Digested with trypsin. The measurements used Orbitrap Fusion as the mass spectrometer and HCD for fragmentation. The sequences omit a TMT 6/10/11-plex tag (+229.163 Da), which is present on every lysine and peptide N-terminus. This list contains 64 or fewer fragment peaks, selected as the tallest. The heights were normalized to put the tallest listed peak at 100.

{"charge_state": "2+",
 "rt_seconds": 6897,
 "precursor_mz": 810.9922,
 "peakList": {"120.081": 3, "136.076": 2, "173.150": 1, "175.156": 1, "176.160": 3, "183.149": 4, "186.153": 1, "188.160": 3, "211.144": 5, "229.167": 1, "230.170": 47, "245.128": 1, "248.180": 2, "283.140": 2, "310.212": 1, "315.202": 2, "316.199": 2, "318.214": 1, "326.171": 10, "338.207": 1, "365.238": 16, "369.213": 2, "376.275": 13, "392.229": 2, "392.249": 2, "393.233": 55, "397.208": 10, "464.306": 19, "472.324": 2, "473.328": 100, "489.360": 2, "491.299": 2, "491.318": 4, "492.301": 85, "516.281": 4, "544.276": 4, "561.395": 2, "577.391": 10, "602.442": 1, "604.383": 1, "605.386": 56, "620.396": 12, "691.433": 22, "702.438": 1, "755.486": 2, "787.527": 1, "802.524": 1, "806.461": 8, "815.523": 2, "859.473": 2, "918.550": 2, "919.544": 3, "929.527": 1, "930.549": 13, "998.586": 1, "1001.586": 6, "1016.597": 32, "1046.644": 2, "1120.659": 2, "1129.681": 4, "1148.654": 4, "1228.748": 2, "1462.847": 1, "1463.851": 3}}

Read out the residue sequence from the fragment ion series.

Precursor m/z = 810.9922, charge = 2+, neutral mass = 1619.970 Da.

y-ion series, C-terminus onward, starting at 19.018 (water plus a proton):
y1 376.275: +357.257 = K(+229.16)
y2 473.328: +97.053 = P
y3 620.396: +147.068 = F
y4 691.433: +71.037 = A
y5 806.461: +115.028 = D
y6 919.544: +113.083 = L/I
y7 1016.597: +97.053 = P
y8 1129.681: +113.084 = L/I
y9 1228.748: +99.067 = V
From the final y ion to the full peptide (MH+): 392.23 = Y with the terminal +229.16

b series, reading in from the N-terminus, initial value a proton (1.007):
b1 393.233: +392.226 = Y with the terminal +229.16
b2 492.301: +99.068 = V
b3 605.386: +113.085 = L/I
b4 702.438: +97.052 = P
b5 815.523: +113.085 = L/I
b6 930.549: +115.026 = D
b7 1001.586: +71.037 = A
b8 1148.654: +147.068 = F
From the last b ion to the whole peptide (MH+ - H2O): 454.31 = a gap that may be K(+229.16) + P (this step gives no order)

matched_peptide = YVIPIDAFPK; calculated_mass = 1619.969 Da. Telling L from I takes more than these masses.

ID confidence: very high
Assignments:
* 120.081 = imm. F
* 136.076 = imm. Y
* 183.149 = int IP-CO
* 211.144 = int IP
* 230.170 = tag ion
* 245.128 = int FP
* 310.212 = int VIP
* 326.171 = int PID
* 365.238 = a1
* 376.275 = y1
* 393.233 = b1
* 397.208 = int PIDA
* 464.306 = a2
* 473.328 = y2
* 492.301 = b2
* 544.276 = int PIDAF
* 577.391 = a3
* 605.386 = b3
* 620.396 = y3
* 691.433 = y4
* 702.438 = b4
* 787.527 = a5
* 806.461 = y5
* 815.523 = b5
* 919.544 = y6
* 930.549 = b6
* 998.586 = y7-H2O
* 1001.586 = b7
* 1016.597 = y7
* 1120.659 = a8
* 1129.681 = y8
* 1148.654 = b8
* 1228.748 = y9